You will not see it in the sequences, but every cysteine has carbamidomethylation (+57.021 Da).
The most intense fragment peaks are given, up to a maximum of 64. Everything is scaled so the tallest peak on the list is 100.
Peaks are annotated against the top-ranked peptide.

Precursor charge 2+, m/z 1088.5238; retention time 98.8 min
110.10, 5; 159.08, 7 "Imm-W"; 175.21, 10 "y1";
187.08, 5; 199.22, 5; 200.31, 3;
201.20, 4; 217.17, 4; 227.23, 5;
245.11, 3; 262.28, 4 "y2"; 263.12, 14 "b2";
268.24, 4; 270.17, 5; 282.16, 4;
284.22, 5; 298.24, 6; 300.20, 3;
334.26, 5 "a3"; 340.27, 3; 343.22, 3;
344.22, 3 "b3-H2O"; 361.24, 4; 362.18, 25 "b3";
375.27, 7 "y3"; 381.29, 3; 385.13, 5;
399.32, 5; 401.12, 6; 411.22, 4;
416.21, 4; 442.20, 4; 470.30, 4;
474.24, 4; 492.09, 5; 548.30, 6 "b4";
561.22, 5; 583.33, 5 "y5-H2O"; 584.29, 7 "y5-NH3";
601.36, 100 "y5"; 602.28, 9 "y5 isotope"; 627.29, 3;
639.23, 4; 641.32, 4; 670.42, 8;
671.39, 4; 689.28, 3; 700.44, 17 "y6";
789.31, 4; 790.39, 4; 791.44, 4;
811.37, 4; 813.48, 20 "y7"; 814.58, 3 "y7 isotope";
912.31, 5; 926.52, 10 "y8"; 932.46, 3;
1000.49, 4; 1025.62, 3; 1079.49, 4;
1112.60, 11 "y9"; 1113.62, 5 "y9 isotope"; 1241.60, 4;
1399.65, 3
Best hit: M[Oxidation]DVWNDSAEWILVPEISR (very high)
PTMs: oxidation on M1
Monoisotopic mass: 2175.0307 Da
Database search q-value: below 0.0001

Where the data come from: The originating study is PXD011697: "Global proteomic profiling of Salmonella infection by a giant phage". Material from Salmonella phage SPN3US was analysed. Recorded for this sample: material: cells; medium: M9CA medium with glucose. Protease: trypsin. The measurements were made on Orbitrap Fusion Lumos. The fragment scans are low resolution (about ±0.5 m/z).